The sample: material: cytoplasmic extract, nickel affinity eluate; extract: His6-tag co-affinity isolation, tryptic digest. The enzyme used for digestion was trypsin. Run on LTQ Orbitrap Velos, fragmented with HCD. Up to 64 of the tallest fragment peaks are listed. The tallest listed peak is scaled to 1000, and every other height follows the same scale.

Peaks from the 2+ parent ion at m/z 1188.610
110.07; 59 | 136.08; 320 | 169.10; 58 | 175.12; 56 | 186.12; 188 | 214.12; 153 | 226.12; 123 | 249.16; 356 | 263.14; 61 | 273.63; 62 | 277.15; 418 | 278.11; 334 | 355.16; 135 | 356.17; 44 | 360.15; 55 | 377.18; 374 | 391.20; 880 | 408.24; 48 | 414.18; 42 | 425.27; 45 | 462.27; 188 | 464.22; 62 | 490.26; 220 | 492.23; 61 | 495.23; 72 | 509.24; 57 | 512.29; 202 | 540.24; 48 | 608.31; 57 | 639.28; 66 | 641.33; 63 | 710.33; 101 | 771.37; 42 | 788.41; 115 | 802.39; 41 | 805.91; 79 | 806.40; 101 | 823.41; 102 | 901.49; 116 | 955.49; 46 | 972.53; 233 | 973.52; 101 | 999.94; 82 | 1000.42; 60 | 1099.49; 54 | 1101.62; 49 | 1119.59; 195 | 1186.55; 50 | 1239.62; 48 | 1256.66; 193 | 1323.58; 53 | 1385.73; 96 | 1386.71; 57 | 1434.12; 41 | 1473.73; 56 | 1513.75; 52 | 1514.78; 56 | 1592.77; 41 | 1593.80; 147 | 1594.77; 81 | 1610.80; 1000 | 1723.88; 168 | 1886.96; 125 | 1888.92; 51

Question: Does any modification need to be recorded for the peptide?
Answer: No, none to report.

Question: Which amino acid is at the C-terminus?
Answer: Arginine, symbol R.

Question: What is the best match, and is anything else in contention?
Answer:
* IYNVYLPQEHFALFESHLR (0.99)

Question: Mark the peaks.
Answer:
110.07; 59 [Imm-H] | 136.08; 320 [Imm-Y] | 169.10; 58 [?] | 175.12; 56 [y1] | 186.12; 188 [int. NV-CO] | 214.12; 153 [int. NV] | 226.12; 123 [int. PQ] | 249.16; 356 [a2] | 263.14; 61 [int. VY] | 273.63; 62 [?] | 277.15; 418 [b2] | 278.11; 334 [int. YN] | 355.16; 135 [int. PQE] | 356.17; 44 [int. HFA] | 360.15; 55 [?] | 377.18; 374 [int. YNV] | 391.20; 880 [b3] | 408.24; 48 [y3-NH3] | 414.18; 42 [int. EHF] | 425.27; 45 [y3] | 462.27; 188 [a4] | 464.22; 62 [?] | 490.26; 220 [b4] | 492.23; 61 [?] | 495.23; 72 [?] | 509.24; 57 [?] | 512.29; 202 [y4] | 540.24; 48 [int. YNVY] | 608.31; 57 [?] | 639.28; 66 [?] | 641.33; 63 [y5] | 710.33; 101 [int. PQEHFA] | 771.37; 42 [y6-NH3] | 788.41; 115 [y6] | 802.39; 41 [?] | 805.91; 79 [y13²⁺] | 806.40; 101 [y13²⁺ isotope] | 823.41; 102 [?] | 901.49; 116 [y7] | 955.49; 46 [y8-NH3] | 972.53; 233 [y8] | 973.52; 101 [b8-H2O] | 999.94; 82 [?] | 1000.42; 60 [?] | 1099.49; 54 [?] | 1101.62; 49 [?] | 1119.59; 195 [y9] | 1186.55; 50 [?] | 1239.62; 48 [b10-H2O] | 1256.66; 193 [y10] | 1323.58; 53 [?] | 1385.73; 96 [?] | 1386.71; 57 [b11-H2O] | 1434.12; 41 [?] | 1473.73; 56 [?] | 1513.75; 52 [y12] | 1514.78; 56 [?] | 1592.77; 41 [y13-H2O] | 1593.80; 147 [y13-NH3] | 1594.77; 81 [?] | 1610.80; 1000 [y13] | 1723.88; 168 [y14] | 1886.96; 125 [y15] | 1888.92; 51 [?]

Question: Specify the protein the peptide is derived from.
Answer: Deoxyhypusine synthase (JK351_15705, A0A8T5CR17), residues 161 to 179; number of other genes with the same peptide: 1.